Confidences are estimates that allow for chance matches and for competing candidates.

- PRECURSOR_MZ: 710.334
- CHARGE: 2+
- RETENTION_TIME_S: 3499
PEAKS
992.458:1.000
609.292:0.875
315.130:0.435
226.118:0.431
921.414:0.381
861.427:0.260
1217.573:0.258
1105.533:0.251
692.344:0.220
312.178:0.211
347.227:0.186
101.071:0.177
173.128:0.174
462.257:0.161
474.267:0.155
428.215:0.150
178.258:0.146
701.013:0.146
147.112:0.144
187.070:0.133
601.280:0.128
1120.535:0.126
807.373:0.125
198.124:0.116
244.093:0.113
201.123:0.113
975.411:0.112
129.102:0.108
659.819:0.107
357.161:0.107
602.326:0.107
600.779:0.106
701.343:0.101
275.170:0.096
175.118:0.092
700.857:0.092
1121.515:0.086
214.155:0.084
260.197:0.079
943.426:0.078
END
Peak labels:
  101.071 Q immonium
  129.102 y1-H2O+
  147.112 y1+
  173.128 internal SL-CO
  187.070 b2+
  201.123 internal SL
  244.093 internal DQ
  260.197 y2+
  315.130 b3+
  347.227 y3+
  428.215 b4+
  462.257 y4+
  692.344 y6+
  807.373 y7+
  921.414 y8+
  975.411 y9-NH3+
  992.458 y9+
  1105.533 y10+
Leading candidate: ADQLANDTEN(deam)SLK - fair, 65%; else ADQLANDTEN(deam)SIK - speculative, 30%
Measured neutral mass: 1418.653 Da

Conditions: Conditions of this sample: organism: Saccharomyces cerevisiae. The sample was digested using trypsin. Frag. method: HCD.